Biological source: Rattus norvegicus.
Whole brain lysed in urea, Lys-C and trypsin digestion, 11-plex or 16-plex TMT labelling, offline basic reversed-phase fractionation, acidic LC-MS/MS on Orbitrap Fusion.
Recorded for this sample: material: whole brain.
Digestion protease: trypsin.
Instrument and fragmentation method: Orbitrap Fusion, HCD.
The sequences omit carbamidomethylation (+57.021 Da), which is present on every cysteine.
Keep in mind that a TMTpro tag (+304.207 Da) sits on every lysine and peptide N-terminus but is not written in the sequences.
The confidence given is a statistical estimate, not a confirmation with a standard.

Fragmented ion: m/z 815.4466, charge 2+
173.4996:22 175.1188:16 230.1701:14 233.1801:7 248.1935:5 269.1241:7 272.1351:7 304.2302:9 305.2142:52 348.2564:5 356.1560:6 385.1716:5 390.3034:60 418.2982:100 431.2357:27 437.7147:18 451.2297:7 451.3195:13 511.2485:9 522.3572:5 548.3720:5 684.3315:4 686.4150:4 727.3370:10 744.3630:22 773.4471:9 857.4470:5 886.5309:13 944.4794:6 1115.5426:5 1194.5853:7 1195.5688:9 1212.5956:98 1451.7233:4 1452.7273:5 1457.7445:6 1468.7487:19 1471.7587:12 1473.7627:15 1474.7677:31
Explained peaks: 175.12 (y1) | 431.24 (y4) | 744.36 (y7) | 857.45 (y8) | 944.48 (y9) | 1115.54 (y11) | 1212.60 (y12) | 418.30 (b1) | 686.42 (b4) | 773.45 (b5) | 886.53 (b6) | 272.14 (y2-NH3) | 727.34 (y7-NH3) | 1194.59 (y12-H2O) | 1195.57 (y12-NH3) | 390.30 (a1) | 269.12 (int. PGN) | 356.16 (int. PGNS) | 385.17 (int. PSEA) | 305.21 (whole tag)
Matches:
1. LPGNSLPSEAANR (99%)
Mods: only the fixed ones | Formula: C63[13C]7H117N19[15N]2O23 | Theoretical neutral mass: 1628.8807 Da | Explained intensity: 68% | Backbone bonds with an ion: 7 of 12 | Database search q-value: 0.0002 | Precursor neutral mass: 1628.879 Da